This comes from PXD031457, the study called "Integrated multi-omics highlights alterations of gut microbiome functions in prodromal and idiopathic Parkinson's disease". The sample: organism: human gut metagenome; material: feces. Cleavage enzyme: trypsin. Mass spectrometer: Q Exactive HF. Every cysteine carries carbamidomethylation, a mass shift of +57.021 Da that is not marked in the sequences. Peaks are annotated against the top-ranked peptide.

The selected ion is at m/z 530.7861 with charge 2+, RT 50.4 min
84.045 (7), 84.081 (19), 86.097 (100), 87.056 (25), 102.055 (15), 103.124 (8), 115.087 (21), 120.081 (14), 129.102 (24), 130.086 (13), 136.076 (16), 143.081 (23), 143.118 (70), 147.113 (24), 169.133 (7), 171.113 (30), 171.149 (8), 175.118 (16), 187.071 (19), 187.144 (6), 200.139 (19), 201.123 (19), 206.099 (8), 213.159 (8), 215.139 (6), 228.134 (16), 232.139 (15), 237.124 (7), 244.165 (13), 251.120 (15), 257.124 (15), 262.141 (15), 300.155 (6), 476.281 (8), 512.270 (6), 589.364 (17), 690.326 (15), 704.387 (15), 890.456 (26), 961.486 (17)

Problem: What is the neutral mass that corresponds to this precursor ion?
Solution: The calculation (m/z − 1.00728) × 2 returns 1059.558 Da.

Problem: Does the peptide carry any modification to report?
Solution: No modification to report.

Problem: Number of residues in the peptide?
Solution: Peptide length = 10 residues.

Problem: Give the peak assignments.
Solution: 86.097 L/I immonium, 143.118 a2, 171.113 b2, 890.456 y8, 187.071 internal-GE, 200.139 a3, 201.123 internal-IS, 589.364 y5, 961.486 y9, 228.134 b3, 175.118 y1, 704.387 y6, 102.055 E immonium, 476.281 y4, 84.045 E-H2O immonium, 215.139 internal-LT, 187.144 internal-LT-CO

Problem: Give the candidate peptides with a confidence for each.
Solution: VAGEDLTISR [confident]

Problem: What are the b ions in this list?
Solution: b2 and b3.

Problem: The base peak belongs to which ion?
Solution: m/z 86.097 is L/I immonium: the immonium ion of leucine or isoleucine.